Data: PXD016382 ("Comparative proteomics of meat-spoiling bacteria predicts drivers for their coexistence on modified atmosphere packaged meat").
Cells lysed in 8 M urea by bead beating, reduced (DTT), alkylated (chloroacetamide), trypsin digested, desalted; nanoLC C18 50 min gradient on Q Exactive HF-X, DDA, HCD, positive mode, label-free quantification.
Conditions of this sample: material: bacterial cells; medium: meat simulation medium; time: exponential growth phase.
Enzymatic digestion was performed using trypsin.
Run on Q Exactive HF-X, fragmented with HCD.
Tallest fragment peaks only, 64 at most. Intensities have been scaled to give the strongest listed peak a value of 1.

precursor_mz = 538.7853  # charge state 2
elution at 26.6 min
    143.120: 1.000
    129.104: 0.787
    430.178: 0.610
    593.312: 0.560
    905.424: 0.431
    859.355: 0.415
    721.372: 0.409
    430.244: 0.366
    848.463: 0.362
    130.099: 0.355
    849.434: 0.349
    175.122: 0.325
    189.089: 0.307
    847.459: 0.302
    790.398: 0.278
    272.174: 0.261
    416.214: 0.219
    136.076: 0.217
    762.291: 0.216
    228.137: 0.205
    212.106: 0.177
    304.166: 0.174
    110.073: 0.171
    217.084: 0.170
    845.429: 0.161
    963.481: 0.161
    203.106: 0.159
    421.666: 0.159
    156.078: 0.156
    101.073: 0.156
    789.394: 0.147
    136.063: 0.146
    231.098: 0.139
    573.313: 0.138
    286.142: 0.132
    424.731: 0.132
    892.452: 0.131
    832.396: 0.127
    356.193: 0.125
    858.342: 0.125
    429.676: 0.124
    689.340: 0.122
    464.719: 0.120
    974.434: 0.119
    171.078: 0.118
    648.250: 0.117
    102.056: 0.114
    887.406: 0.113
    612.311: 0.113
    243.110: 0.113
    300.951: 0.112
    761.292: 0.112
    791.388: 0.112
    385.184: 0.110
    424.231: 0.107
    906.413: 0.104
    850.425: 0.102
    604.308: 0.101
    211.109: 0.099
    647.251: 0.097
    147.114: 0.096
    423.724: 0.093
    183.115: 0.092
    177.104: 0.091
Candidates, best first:
  INQQYGTPR (confidence 99%)
Calculated monoisotopic mass: 1075.5411 Da; Precursor mass error: +13.9 ppm; Share of listed intensity explained: 26%; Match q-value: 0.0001; Source protein: APC family permease (C122C_1302, A0A9Q3XU38); Species: Leuconostoc gasicomitatum; Order not shown by the fragments: G6-T7
Matched peaks:
175.12 → y1+ +R
272.17 → y2+ +P
430.24 → y4+ +GT
593.31 → y5+ +Y
721.37 → y6+ +Q
849.43 → y7+ +Q
963.48 → y8+ +N
228.14 → b2+ +IN
356.19 → b3+ +Q
832.40 → y7-NH3+
416.21 → y7-H2O++
211.11 → b2-NH3+
101.07 → Imm-Q
136.08 → Imm-Y